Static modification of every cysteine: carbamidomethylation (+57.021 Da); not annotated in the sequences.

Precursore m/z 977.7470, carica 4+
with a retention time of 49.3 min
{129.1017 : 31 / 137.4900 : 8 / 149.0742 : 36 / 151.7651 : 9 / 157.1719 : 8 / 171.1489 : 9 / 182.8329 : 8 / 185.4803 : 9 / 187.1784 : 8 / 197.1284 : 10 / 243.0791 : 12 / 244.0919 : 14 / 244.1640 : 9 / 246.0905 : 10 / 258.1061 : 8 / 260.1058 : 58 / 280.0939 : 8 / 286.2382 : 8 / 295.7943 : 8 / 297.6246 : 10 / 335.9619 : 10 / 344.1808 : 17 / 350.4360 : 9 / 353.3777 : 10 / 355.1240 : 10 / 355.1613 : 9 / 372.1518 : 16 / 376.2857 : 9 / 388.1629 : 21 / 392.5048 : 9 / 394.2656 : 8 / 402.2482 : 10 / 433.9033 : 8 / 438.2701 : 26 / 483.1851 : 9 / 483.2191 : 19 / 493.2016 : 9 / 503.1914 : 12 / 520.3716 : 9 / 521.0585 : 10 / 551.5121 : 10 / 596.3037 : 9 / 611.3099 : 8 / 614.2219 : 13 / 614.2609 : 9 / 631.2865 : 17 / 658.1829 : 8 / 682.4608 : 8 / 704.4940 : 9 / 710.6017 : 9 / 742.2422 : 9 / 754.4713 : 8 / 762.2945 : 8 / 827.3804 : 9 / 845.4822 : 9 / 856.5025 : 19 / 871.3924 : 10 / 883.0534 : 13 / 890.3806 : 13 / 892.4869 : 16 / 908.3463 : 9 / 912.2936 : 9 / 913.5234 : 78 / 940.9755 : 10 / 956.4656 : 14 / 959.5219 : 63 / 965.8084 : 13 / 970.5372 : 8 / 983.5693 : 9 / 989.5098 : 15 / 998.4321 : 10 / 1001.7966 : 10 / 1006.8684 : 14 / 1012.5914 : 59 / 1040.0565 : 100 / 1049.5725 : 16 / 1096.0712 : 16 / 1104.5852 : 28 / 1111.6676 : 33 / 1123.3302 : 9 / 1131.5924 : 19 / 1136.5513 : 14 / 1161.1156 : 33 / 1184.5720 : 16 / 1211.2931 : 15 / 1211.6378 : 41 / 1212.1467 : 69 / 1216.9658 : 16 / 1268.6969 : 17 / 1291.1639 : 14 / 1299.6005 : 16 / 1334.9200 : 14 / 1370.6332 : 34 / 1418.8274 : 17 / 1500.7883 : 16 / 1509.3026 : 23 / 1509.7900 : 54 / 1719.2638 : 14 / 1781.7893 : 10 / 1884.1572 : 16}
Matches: {"MQQENMKPQEQLTLEPYERDHAVVVGVYRPPPK selected as M+1": "fairly high"}
Theoretical neutral mass: 3905.9557 Da; Share of listed intensity explained: 48%; Cleavages seen: 16 of 32; Protein: rRNA 2'-O-methyltransferase fibrillarin (FBL, P22087); Position in protein: 286-318; Neutral mass: 3906.959 Da (M+1 peak); Order not fixed by the main ion series: M1-Q2, E4-M6, P8-L12, P16-E18, R19-D20, H21-V23, V27-R29, P32-K33
Marked peaks: 1040.0565 y18++; 913.5234 y8+; 1212.1467 y21++ isotope; 1012.5914 y9+; 260.1058 b2+; 1211.6378 y21++; 1161.1156 y20++; 1111.6676 y10+; 129.1017 y1-H2O+; 1104.5852 y19++; 438.2701 y4+; 1509.3026 y26++; 388.1629 b3+; 483.2191 internal PQEQ; 856.5025 y7+; 344.1808 internal TLE; 1418.8274 y13+; 1096.0712 y19-NH3++; 1500.7883 y26-NH3++; 372.1518 internal QEN; 890.3806 b7+; 614.2219 b5-NH3+; 965.8084 b24+++; 243.0791 b2-NH3+; 503.1914 internal QENM; 614.2609 b10-NH3++; 845.4822 y15++; 596.3037 internal PQEQL; 355.1613 internal PQE; 244.1640 y2+; 762.2945 b6+

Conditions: Sample species: Homo sapiens. Sample conditions: clinical group: histologically normal; time: fetal; material: ovary; extract: basic reversed-phase peptide fractionation; method: basic reversed-phase fractionation, LTQ Orbitrap Elite; fraction: 10. The proteins underwent trypsin digestion. Fragmentation mode: HCD.